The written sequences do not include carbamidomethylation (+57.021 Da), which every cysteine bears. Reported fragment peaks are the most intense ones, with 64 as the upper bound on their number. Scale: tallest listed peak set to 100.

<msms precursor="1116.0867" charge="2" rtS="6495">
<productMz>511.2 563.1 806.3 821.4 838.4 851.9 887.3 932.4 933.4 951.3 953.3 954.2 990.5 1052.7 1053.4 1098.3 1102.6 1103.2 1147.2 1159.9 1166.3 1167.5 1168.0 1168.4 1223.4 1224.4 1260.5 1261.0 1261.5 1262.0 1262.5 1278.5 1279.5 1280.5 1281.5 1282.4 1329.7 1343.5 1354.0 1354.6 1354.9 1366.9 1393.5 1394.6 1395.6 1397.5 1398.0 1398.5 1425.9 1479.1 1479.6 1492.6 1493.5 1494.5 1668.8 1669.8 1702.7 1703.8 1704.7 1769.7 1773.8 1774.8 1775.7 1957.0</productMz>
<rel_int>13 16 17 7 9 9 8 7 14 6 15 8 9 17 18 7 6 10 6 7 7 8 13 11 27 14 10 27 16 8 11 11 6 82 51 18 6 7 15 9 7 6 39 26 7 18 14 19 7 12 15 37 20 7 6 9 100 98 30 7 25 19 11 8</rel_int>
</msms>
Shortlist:
* TGLSVAPIVIGGNVFGWTADEK (almost certain)
Mods: none
Molecular formula: C102H159N25O31
Monoisotopic mass: 2230.1634 Da
Bond coverage: 11 of 21
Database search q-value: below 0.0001
Precursor neutral mass: 2230.159 Da
Order taken from the database: T1-V5, P7-I8, N13-V14, G16-W17, A19-K22
Peaks accounted for:
563.1 → y5
806.3 → y7 +GW
953.3 → y8 +F
1166.3 → y10 +NV
1223.4 → y11 +G
1280.5 → y12 +G
1393.5 → y13 +I
1492.6 → y14 +V
1702.7 → y16 +PI
851.9 → y16++
1773.8 → y17 +A
887.3 → y17++
838.4 → b9
951.3 → b10 +I
1278.5 → b14
1668.8 → b17 +FGW
1769.7 → b18 +T
511.2 → b6-H2O
821.4 → b9-NH3
933.4 → b10-H2O
990.5 → b11-H2O
1260.5 → b14-H2O
954.2 → y8 M+1
1224.4 → y11 M+1
1279.5 → b14 M+1
1281.5 → y12 M+1
1394.6 → y13 M+1
1493.5 → y14 M+1
1703.8 → y16 M+1
1774.8 → y17 M+1

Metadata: Taxonomy: Rhizobium cf. leguminosarum. Sample details: material: whole cell lysate; treatment: sulfoquinovose. Digestion was done with trypsin. MS/MS on LTQ Orbitrap Elite, fragmentation by CID. Fragment m/z values are accurate only to about 0.5.